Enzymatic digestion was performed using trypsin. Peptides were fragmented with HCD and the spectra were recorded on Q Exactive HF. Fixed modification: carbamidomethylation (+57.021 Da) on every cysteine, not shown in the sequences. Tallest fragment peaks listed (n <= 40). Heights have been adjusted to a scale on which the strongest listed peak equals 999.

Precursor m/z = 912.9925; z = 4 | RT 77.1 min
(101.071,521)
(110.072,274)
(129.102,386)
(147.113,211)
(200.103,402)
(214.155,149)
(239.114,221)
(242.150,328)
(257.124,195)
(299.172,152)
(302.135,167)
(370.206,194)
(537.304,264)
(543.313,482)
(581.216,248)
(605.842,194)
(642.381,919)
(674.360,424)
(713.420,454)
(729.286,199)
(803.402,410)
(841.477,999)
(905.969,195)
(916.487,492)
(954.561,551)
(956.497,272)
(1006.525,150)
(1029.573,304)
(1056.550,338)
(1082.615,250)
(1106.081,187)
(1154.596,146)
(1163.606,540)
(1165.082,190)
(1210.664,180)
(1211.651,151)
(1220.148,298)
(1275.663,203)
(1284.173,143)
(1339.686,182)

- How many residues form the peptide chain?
  The peptide is 32 residues long.

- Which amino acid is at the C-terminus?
  K, that is, lysine.

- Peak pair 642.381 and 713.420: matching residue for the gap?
  Observed difference: 71.039. Matching residue: alanine (A). Residue mass: 71.037.

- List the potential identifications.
  - KTEALVAQIQQIDVTVTHTETEALLLEHNYIK (99%)

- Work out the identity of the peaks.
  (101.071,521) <imm(Q)>
(110.072,274) <imm(H)>
(129.102,386) <y1-H2O>
(147.113,211) <y1>
(200.103,402) <AQ internal>
(214.155,149) <QI-CO internal>
(239.114,221) <TH internal>
(242.150,328) <QI internal>
(257.124,195) <QQ internal>
(299.172,152) <VAQ internal>
(302.135,167) <TEA internal>
(370.206,194) <QIQ internal>
(537.304,264) <y4>
(543.313,482) <b5>
(581.216,248) <?>
(605.842,194) <b11++>
(642.381,919) <b6>
(674.360,424) <y5>
(713.420,454) <b7>
(729.286,199) <?>
(803.402,410) <y6>
(841.477,999) <b8>
(905.969,195) <y15++>
(916.487,492) <y7>
(954.561,551) <b9>
(956.497,272) <y16++>
(1006.525,150) <?>
(1029.573,304) <y8>
(1056.550,338) <y18++>
(1082.615,250) <b10>
(1106.081,187) <y19++>
(1154.596,146) <y20-H2O++>
(1163.606,540) <y20++>
(1165.082,190) <?>
(1210.664,180) <?>
(1211.651,151) <?>
(1220.148,298) <y21++>
(1275.663,203) <y22-NH3++>
(1284.173,143) <y22++>
(1339.686,182) <y23-NH3++>

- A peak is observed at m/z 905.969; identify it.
  m/z 905.969: y15++, the last 15 residues (HTETEALLLEHNYIK), charge 2+.

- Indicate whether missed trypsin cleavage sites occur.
  The number of missed sites is 1: after K1.

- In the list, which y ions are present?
  y1, y4, y5, y6, y7, y8, y15, y16, y18, y19, y20, y21 and y22.